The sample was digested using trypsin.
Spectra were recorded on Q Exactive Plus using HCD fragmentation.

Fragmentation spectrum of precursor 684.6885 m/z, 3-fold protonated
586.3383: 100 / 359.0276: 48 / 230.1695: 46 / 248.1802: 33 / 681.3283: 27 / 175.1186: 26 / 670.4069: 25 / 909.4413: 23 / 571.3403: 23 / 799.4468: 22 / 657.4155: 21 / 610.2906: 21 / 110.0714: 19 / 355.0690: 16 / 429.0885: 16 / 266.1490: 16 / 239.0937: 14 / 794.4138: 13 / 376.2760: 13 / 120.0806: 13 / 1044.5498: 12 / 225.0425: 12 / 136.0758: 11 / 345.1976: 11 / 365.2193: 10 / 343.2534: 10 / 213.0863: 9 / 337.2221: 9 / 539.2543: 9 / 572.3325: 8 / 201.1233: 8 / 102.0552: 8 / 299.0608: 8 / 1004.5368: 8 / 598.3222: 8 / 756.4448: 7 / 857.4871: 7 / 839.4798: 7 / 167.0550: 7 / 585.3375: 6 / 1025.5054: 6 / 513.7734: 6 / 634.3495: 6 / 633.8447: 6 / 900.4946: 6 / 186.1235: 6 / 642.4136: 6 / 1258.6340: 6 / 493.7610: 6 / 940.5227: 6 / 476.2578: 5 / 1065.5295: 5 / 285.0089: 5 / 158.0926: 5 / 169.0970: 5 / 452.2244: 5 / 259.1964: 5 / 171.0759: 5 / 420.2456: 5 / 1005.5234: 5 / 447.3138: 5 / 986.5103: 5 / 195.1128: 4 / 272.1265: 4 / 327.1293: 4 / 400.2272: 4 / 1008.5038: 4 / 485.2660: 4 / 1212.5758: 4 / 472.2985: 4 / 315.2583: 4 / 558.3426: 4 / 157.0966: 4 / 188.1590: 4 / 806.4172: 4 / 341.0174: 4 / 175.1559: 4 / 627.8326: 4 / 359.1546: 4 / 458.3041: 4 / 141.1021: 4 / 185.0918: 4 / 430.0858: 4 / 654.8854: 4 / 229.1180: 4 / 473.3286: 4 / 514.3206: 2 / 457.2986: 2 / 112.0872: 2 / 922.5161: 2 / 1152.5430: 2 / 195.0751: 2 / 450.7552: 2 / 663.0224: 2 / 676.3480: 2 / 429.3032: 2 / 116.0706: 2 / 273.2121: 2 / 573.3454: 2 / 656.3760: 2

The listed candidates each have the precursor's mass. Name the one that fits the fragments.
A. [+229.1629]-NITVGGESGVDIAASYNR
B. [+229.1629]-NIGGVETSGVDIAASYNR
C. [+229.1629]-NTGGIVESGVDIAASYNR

Option B. Matching b and y ions: 16 for A, 18 for B and 13 for C.

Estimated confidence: 98%
Fragment ions: y(1) (175.1186); y(3) (452.2244); y(4) (539.2543); y(5) (610.2906); y(6) (681.3283); y(7) (794.4138); y(8) (909.4413); y(9) (1008.5038); y(10) (1065.5295); y(11) (1152.5430); b(2) (457.2986); b(3) (514.3206); b(4) (571.3403); b(5) (670.4069); b(6) (799.4468); b(7) (900.4946); b(9) (1044.5498); b(11) (1258.6340); y(1)-NH3 (158.0926); a(2) (429.3032); a(5) (642.4136); internal-SGVD (359.1546); imm(E) (102.0552); imm(R-NH3) (112.0872); imm(Y) (136.0758); cleaved tag (230.1695)